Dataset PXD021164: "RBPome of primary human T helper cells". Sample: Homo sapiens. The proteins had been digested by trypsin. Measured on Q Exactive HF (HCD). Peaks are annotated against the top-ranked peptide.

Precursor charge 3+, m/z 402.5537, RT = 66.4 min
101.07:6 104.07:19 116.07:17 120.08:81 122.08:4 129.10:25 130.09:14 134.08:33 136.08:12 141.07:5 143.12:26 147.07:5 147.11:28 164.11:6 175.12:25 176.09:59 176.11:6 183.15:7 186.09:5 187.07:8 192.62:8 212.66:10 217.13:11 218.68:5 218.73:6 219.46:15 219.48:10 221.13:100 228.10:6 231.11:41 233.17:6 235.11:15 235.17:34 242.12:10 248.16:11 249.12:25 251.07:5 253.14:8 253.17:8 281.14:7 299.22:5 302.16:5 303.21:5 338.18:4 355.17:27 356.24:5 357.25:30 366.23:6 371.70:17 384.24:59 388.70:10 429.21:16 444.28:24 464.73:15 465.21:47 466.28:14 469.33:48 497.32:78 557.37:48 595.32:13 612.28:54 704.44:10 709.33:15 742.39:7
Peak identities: 147.11 y1 | 248.16 y2 | 465.21 y4 | 612.28 y5 | 709.33 y6 | 355.17 y6^2 | 164.11 b2^2 | 384.24 b3 | 192.62 b3^2 | 497.32 b4 | 129.10 y1-H2O | 130.09 y1-NH3 | 116.07 y2-NH3^2 | 366.23 b3-H2O | 143.12 a1 | 299.22 a2 | 356.24 a3 | 469.33 a4 | 120.08 immonium F
Peptide call: [Carbamidomethyl]-LRGLPFGC[Carbamidomethyl]TK, 75%
Observed mass: 1204.639 Da